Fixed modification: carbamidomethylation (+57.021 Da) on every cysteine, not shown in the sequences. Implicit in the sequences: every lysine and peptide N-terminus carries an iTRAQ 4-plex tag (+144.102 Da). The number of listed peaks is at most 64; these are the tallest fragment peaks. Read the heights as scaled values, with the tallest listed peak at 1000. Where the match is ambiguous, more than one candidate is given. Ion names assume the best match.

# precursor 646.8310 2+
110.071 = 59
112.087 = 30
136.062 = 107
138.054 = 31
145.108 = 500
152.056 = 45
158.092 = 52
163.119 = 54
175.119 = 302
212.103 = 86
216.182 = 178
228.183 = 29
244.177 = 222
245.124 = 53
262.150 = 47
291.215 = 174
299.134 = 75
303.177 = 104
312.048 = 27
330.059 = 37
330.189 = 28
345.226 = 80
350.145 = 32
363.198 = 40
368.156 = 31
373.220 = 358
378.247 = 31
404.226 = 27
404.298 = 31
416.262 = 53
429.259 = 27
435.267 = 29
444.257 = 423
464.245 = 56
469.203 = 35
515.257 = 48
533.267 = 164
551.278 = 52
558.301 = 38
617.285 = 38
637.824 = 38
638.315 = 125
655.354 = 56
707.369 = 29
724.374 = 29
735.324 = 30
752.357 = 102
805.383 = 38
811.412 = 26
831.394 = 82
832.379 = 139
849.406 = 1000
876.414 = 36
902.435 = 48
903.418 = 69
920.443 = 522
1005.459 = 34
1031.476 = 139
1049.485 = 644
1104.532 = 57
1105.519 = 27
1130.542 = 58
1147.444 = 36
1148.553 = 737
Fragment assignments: y1 +R = 175.119 | y2 +S = 262.150 | y3 +T = 363.198 | y4 +T = 464.245 | y5 +S = 551.278 | y6 +S = 638.315 | y7 +N = 752.357 | y8 +P = 849.406 | y9 +A = 920.443 | y10 +E = 1049.485 | b1 +V = 244.177 | b2 +E = 373.220 | b3 +A = 444.257 | b5 +PN = 655.354 | y1-NH3 = 158.092 | y2-NH3 = 245.124 | y5-H2O = 533.267 | y7-NH3 = 735.324 | y8-H2O = 831.394 | y8-NH3 = 832.379 | y9-H2O = 902.435 | y9-NH3 = 903.418 | y10-H2O = 1031.476 | b6-H2O = 724.374 | b7-H2O = 811.412 | a1 = 216.182 | a2 = 345.226 | a3 = 416.262 | parent-H2O 2+ = 637.824 | internal PN = 212.103 | internal PNS = 299.134 | imm(R-NH3) = 112.087 | whole tag = 145.108
Potential peptides:
1. VEAPNSSTTSR: 0.99
Chemical formula: C49[13C]3H89N16[15N]O21
Error: -1.2 ppm
Explained intensity: 73%
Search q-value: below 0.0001
Source protein: Cytosolic 5'-nucleotidase 1B (Nt5c1b, Q91YE9)
Protein's organism: Mus musculus

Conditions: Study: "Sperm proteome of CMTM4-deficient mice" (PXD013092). Source organism: Mus musculus. Recorded for this sample: material: sperm; itraq mix: Cmtm4 knockout and wild type. The proteins were cleaved with trypsin. Measured on Q Exactive.